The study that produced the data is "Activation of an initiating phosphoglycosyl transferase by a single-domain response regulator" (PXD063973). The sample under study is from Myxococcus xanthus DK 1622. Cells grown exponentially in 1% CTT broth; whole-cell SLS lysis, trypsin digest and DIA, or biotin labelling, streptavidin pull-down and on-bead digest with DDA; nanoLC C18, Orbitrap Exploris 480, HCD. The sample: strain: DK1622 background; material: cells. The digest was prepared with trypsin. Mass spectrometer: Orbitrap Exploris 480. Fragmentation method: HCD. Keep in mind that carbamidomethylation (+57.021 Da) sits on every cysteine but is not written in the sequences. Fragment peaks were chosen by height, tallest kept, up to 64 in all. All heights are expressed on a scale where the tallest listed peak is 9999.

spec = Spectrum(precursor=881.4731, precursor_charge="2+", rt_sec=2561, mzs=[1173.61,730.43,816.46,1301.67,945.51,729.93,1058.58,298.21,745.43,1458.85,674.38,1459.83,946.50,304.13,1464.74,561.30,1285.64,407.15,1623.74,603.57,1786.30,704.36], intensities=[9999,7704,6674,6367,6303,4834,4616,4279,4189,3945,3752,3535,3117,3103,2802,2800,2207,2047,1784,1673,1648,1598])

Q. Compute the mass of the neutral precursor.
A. The expression (m/z − 1.00728) × 2 evaluates to 1760.932 Da.

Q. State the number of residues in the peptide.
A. Its length is 16 residues.

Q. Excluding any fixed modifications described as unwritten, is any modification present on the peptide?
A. No modification to report.

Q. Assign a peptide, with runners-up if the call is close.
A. LALYQDLEAALTDVAR
Confidence: 0.99

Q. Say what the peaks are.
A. 298.21 b3; 561.30 y5; 674.38 y6; 704.36 b6; 745.43 y7; 816.46 y8; 945.51 y9; 946.50 b8; 1058.58 y10; 1173.61 y11; 1301.67 y12; 1464.74 y13

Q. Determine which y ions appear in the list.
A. y5, y6, y7, y8, y9, y10, y11, y12 and y13.

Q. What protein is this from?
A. TPR domain protein (MXAN_1948, Q1DAY7), residues 873 to 888.

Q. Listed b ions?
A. b3, b6 and b8.

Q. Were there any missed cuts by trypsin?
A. None were missed.